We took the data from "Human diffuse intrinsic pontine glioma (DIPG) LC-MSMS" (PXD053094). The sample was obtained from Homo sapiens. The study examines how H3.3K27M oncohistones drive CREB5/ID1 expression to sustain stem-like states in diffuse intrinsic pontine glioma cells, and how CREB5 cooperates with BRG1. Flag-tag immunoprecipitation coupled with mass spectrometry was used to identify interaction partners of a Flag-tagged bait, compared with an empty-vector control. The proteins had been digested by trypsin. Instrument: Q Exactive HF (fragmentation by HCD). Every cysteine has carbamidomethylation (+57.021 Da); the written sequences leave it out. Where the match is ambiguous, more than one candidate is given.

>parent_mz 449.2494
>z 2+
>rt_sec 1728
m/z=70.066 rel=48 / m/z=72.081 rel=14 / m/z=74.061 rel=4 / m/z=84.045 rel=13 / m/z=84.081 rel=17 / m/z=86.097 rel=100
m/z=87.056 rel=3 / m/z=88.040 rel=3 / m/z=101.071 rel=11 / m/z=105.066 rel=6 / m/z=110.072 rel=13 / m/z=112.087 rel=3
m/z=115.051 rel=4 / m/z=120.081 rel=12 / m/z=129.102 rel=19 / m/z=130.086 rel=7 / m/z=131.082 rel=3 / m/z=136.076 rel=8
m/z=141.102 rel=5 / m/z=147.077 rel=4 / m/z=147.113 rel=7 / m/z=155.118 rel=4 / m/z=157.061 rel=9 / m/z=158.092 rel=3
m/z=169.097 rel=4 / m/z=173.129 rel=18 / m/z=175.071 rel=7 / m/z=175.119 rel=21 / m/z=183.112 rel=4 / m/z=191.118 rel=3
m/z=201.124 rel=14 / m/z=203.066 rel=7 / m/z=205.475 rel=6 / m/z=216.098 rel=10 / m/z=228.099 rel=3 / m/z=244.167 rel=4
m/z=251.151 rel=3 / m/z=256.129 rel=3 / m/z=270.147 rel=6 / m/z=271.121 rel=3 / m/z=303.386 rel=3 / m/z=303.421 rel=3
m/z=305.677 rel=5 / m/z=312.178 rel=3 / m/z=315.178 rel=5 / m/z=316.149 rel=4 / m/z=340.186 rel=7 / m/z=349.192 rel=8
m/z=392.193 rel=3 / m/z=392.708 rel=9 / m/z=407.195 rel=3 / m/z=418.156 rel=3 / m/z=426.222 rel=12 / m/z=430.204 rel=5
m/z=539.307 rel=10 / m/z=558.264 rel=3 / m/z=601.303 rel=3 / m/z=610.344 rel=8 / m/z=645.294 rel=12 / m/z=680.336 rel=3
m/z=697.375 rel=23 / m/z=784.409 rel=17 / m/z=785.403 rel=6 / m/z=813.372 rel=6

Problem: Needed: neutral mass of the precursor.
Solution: Applying (m/z − 1.00728) × 2 yields 896.484 Da.

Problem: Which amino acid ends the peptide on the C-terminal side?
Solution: Arginine, i.e. R.

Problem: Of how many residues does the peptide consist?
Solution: The peptide has 8 residues.

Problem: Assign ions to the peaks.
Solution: 175.12 -> y1 +R, 312.18 -> y2 +H, 426.22 -> y3 +N, 539.31 -> y4 +I, 610.34 -> y5 +A, 305.68 -> y5++, 697.38 -> y6 +S, 349.19 -> y6++, 784.41 -> y7 +S, 392.71 -> y7++, 201.12 -> b2 +LS, 158.09 -> y1-NH3, 340.19 -> y6-H2O++, 183.11 -> b2-H2O, 270.15 -> b3-H2O, 173.13 -> a2, 147.08 -> int(SS-CO), 157.06 -> int(SS-H2O), 175.07 -> int(SS), 86.10 -> immonium L/I, 87.06 -> immonium N, 110.07 -> immonium H, 112.09 -> immonium R-NH3

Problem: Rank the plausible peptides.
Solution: LSSAINHR, probability 99%

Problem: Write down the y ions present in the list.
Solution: y1, y2, y3, y4, y5, y6 and y7.